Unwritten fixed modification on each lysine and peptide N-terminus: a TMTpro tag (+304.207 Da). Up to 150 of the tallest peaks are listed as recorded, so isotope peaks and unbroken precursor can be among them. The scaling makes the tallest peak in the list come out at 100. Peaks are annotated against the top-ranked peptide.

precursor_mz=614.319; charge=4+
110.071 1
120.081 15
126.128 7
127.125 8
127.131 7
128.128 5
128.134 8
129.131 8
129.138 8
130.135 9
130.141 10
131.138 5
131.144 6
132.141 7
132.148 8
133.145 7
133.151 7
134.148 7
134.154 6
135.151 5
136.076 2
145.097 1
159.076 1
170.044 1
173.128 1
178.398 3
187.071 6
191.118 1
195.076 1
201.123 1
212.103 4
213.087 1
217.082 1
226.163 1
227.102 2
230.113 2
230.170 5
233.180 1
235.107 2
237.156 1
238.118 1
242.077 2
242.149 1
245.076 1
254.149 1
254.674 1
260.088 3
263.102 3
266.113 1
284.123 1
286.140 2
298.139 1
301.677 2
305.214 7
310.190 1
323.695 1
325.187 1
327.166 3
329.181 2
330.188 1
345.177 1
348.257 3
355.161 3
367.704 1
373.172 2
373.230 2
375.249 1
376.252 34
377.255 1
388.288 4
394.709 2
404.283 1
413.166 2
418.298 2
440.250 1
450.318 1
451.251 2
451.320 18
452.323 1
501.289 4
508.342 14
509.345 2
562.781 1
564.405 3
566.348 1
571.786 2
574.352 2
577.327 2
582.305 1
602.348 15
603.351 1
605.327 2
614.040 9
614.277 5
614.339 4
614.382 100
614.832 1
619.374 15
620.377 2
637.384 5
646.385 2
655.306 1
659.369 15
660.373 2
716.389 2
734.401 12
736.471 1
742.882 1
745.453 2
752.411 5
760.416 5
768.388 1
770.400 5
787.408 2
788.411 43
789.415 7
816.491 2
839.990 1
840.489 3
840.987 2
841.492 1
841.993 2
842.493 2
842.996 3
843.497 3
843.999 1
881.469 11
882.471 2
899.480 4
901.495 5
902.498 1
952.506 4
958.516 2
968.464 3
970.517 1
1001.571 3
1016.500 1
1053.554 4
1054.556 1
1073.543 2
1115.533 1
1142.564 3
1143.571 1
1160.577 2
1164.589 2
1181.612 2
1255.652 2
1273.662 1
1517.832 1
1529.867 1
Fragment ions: -
Proposed peptide: no confident match
Observed mass: 2453.247 Da

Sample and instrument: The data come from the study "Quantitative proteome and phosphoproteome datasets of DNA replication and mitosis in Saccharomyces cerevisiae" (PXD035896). Source organism: Saccharomyces cerevisiae. Recorded for this sample: strain: W303; material: cells; genotype: wild type; medium: YEPD (yeast extract, peptone, glucose); method: TMT isobaric labelling. Enzyme: trypsin. Fragmentation used: HCD.